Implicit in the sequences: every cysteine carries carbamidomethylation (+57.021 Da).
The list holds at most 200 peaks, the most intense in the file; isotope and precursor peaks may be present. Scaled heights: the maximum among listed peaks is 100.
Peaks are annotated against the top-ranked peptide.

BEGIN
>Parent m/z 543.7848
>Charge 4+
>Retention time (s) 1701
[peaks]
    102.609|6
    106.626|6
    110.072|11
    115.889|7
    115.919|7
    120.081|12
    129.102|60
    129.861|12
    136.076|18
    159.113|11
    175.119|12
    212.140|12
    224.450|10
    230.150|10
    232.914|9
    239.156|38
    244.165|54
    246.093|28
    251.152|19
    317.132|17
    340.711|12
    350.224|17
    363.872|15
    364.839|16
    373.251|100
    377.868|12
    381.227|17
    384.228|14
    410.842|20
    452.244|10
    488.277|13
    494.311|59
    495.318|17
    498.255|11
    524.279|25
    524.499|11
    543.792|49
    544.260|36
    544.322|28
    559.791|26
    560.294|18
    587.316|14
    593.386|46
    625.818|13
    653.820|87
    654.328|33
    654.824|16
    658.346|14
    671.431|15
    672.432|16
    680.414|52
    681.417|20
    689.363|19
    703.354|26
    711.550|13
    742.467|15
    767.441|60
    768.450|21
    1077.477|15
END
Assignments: y2 (244.165); y3 (381.227); y4 (494.311); y5 (593.386); y6 (680.414); y6²⁺ (340.711); y7 (767.441); y7²⁺ (384.228); b2 (230.150); b9²⁺ (524.279); b10²⁺ (559.791); b12²⁺ (653.820); b13²⁺ (703.354); b14³⁺ (498.255); y1-H2O (129.102); b2-H2O (212.140); prec⁴⁺ (543.792); int(IH) (251.152); int(VIH) (350.224); immonium H (110.072); immonium F (120.081); y4 iso1 (495.318); b10²⁺ iso1 (560.294); b12²⁺ iso1 (654.328); b12²⁺ iso2 (654.824); y6 iso1 (681.417); y7 iso1 (768.450)
Peptide candidates:
  TKDGKLPFCAMGVSSVIHPK (probable, 90%)
Molecular formula: C96H158N26O27S2; Mass error: -6.0 ppm; Explained intensity: 58%; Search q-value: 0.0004; Protein's organism: Homo sapiens; Order not shown by the fragments: T1-K2, D3-C9, M11-G12, P19-K20

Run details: Source organism: Homo sapiens. Conditions of this sample: strain: HEK293T; material: cell lysate immunoprecipitate; genotype: Flag-DCLK1 overexpression; extract: co-immunoprecipitation. Protein digestion was performed with trypsin. MS2 spectra: HCD, acquired on Q Exactive Plus.